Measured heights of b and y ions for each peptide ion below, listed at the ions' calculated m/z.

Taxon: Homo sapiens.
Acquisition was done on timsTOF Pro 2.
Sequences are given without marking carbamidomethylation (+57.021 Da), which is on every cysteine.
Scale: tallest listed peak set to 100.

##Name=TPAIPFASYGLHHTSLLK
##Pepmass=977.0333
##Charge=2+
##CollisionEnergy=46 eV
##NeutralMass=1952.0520
|| Peak m/z || Rel. Int. % || Ion ||
|| 1693.870 || 33 || b16 ||
|| 1570.838 || 24 || y14 ||
|| 1473.785 || 15 || y13 ||
|| 1255.647 || 41 || b12 ||
|| 1168.647 || 13 || y10 ||
|| 1005.584 || 67 || y9 ||
|| 948.562 || 27 || y8 ||
|| 948.483 || 27 || b9 ||
|| 785.419 || 26 || b8 ||
|| 698.420 || 60 || y6 ||
|| 698.387 || 87 || b7 ||
|| 627.350 || 63 || b6 ||
|| 561.361 || 46 || y5 ||
|| 480.282 || 12 || b5 ||
|| 460.313 || 26 || y4 ||
|| 383.229 || 72 || b4 ||
|| 373.281 || 100 || y3 ||
|| 270.145 || 70 || b3 ||

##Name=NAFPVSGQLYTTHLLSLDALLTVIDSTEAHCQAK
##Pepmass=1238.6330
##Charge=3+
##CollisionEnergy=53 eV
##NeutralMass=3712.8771
|| Peak m/z || Rel. Int. % || Ion ||
|| 1691.372 || 28 || y31^2 ||
|| 1642.859 || 14 || b15 ||
|| 1549.795 || 39 || y28^2 ||
|| 1459.685 || 15 || y13 ||
|| 1358.637 || 17 || y12 ||
|| 1319.181 || 38 || y24^2 ||
|| 1259.568 || 42 || y11 ||
|| 1218.134 || 15 || y22^2 ||
|| 1178.631 || 14 || b22^2 ||
|| 1146.484 || 14 || y10 ||
|| 1071.565 || 78 || b20^2 ||
|| 1031.458 || 90 || y9 ||
|| 1015.023 || 33 || b19^2 ||
|| 944.425 || 100 || y8 ||
|| 914.473 || 15 || b9 ||
|| 843.378 || 56 || y7 ||
|| 730.346 || 93 || y13^2 ||
|| 673.330 || 15 || b7 ||
|| 643.298 || 64 || y5 ||
|| 616.309 || 99 || b6 ||
|| 529.277 || 89 || b5 ||
|| 506.239 || 99 || y4 ||
|| 333.156 || 60 || b3 ||

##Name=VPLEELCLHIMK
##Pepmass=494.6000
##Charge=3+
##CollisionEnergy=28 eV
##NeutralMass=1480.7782
|| Peak m/z || Rel. Int. % || Ion ||
|| 1285.664 || 15 || y10 ||
|| 1172.580 || 48 || y9 ||
|| 1043.538 || 14 || y8 ||
|| 914.495 || 52 || y7 ||
|| 841.412 || 100 || b7 ||
|| 801.411 || 64 || y6 ||
|| 641.380 || 74 || y5 ||
|| 586.794 || 67 || y9^2 ||
|| 568.298 || 45 || b5 ||
|| 528.296 || 85 || y4 ||
|| 278.153 || 30 || y2 ||

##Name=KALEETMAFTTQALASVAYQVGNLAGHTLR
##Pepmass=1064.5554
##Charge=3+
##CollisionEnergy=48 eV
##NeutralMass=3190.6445
|| Peak m/z || Rel. Int. % || Ion ||
|| 1693.847 || 34 || b16 ||
|| 1606.815 || 66 || b15 ||
|| 1585.844 || 67 || y15 ||
|| 1498.812 || 15 || y14 ||
|| 1496.763 || 69 || y28^2 ||
|| 1440.221 || 15 || y27^2 ||
|| 1422.693 || 25 || b13 ||
|| 1399.744 || 40 || y13 ||
|| 1375.700 || 13 || y26^2 ||
|| 1351.656 || 28 || b12 ||
|| 1328.707 || 57 || y12 ||
|| 1311.179 || 38 || y25^2 ||
|| 1269.649 || 41 || b24^2 ||
|| 1260.655 || 49 || y24^2 ||
|| 1195.135 || 49 || y23^2 ||
|| 1165.644 || 37 || y11 ||
|| 1159.616 || 40 || y22^2 ||
|| 1127.575 || 89 || b21^2 ||
|| 1122.550 || 53 || b10 ||
|| 1086.082 || 45 || y21^2 ||
|| 1078.041 || 11 || b20^2 ||
|| 1037.585 || 46 || y10 ||
|| 1021.502 || 25 || b9 ||
|| 938.517 || 57 || y9 ||
|| 932.480 || 40 || b18^2 ||
|| 881.495 || 14 || y8 ||
|| 874.434 || 11 || b8 ||
|| 847.427 || 53 || b16^2 ||
|| 803.911 || 56 || b15^2 ||
|| 803.397 || 26 || b7 ||
|| 768.392 || 62 || b14^2 ||
|| 767.452 || 63 || y7 ||
|| 749.910 || 72 || y14^2 ||
|| 711.850 || 70 || b13^2 ||
|| 700.376 || 54 || y13^2 ||
|| 676.332 || 70 || b12^2 ||
|| 672.356 || 100 || b6 ||
|| 664.857 || 29 || y12^2 ||
|| 654.368 || 76 || y6 ||
|| 612.302 || 14 || b11^2 ||
|| 583.331 || 78 || y5 ||
|| 583.325 || 55 || y11^2 ||
|| 571.309 || 38 || b5 ||
|| 561.779 || 32 || b10^2 ||
|| 526.310 || 23 || y4 ||
|| 519.296 || 30 || y10^2 ||
|| 511.255 || 15 || b9^2 ||
|| 442.266 || 69 || b4 ||
|| 441.251 || 49 || y8^2 ||
|| 389.251 || 80 || y3 ||
|| 384.230 || 63 || y7^2 ||
|| 313.223 || 24 || b3 ||
|| 288.203 || 51 || y2 ||

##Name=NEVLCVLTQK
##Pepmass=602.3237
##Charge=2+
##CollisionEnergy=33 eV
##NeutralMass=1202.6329
|| Peak m/z || Rel. Int. % || Ion ||
|| 1057.535 || 17 || b9 ||
|| 960.555 || 39 || y8 ||
|| 929.476 || 39 || b8 ||
|| 861.486 || 83 || y7 ||
|| 748.402 || 88 || y6 ||
|| 715.344 || 100 || b6 ||
|| 616.276 || 20 || b5 ||
|| 588.372 || 42 || y5 ||
|| 489.303 || 86 || y4 ||
|| 376.219 || 39 || y3 ||
|| 343.161 || 58 || b3 ||